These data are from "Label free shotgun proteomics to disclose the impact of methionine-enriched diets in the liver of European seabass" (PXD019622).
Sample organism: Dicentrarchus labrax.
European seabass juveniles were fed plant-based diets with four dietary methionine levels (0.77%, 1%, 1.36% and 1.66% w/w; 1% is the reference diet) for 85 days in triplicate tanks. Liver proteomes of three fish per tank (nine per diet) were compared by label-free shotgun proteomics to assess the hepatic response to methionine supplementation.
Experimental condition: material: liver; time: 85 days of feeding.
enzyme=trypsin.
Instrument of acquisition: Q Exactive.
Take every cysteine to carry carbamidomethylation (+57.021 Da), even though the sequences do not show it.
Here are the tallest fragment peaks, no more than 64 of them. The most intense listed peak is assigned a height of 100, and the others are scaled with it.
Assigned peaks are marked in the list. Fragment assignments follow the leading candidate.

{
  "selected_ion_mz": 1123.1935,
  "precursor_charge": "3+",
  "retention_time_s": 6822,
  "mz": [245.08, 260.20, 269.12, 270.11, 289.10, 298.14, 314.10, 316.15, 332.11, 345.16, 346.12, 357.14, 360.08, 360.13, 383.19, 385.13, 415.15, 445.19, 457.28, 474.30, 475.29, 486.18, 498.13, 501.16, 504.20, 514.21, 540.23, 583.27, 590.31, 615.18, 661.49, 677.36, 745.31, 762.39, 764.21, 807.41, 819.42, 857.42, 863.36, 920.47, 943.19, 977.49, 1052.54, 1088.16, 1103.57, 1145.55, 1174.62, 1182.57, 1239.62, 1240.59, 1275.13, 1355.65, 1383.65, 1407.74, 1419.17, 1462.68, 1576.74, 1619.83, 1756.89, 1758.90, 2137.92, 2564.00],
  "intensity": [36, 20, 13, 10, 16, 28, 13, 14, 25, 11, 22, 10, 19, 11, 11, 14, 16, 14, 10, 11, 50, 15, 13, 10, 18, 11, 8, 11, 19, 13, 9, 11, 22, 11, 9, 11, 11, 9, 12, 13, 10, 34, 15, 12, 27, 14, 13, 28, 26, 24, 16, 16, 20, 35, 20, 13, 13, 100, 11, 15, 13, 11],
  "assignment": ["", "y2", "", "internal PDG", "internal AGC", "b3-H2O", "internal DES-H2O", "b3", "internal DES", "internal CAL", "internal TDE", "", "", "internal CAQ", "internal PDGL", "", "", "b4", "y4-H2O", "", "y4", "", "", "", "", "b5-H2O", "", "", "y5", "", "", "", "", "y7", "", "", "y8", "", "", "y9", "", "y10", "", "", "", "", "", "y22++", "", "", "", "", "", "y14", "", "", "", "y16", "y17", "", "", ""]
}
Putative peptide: VTDESAGCALTCAQFHPDGLIFGTGTADSQIK (confidence 90%)
Molecular formula: C143H223N39O51S2; Precursor error: +2.7 ppm; Share of listed intensity explained: 48%; Backbone bonds with an ion: 13 of 31; Species: Dicentrarchus labrax; Precursor neutral mass: 3366.559 Da; Order not shown by the fragments: V1-D3, S5-L10, T11-F15, P17-D18, G19-F22, T26-A27, S29-Q30, I31-K32